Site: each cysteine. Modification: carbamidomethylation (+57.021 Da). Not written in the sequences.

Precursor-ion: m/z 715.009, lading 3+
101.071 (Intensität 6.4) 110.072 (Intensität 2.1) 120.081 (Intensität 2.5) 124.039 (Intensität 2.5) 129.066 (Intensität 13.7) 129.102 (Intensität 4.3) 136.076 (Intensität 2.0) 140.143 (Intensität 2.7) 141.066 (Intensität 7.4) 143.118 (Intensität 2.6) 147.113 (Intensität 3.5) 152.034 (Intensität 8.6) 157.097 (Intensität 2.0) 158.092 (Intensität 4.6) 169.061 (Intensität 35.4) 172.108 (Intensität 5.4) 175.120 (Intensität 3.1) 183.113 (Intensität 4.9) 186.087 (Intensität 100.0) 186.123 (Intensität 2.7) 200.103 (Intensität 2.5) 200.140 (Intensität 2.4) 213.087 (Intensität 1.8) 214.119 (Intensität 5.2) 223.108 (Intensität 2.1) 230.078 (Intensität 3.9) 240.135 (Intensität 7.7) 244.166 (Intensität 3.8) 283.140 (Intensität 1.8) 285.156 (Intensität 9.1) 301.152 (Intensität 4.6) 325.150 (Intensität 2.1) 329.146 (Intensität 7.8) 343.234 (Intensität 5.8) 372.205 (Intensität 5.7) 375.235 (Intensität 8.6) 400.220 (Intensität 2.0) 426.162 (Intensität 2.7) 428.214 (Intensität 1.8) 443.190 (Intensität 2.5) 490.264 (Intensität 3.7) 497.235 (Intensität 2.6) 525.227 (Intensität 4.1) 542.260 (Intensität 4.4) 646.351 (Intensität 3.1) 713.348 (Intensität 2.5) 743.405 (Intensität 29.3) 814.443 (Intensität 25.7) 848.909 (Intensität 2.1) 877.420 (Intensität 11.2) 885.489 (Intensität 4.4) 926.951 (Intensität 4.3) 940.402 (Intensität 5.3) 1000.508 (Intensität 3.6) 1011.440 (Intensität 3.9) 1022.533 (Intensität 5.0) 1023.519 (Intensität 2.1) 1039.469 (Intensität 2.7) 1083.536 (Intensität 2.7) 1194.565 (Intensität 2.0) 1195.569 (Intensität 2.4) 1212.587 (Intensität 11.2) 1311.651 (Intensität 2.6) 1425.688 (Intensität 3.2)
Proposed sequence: no peptide assigned

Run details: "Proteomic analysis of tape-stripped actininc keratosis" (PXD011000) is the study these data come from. The sample under study is from Homo sapiens. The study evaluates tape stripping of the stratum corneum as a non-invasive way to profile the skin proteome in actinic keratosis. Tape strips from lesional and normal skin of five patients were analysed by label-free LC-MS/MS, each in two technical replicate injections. Tape-stripped stratum corneum; RapiGest extraction with sonication and heating, TCEP reduction, iodoacetamide alkylation, trypsin digestion, Oasis HLB desalting; label-free LC-MS/MS on Q Exactive. The protein sample was treated with trypsin for digestion. The mass spectrometer used was Q Exactive, with HCD as the fragmentation method.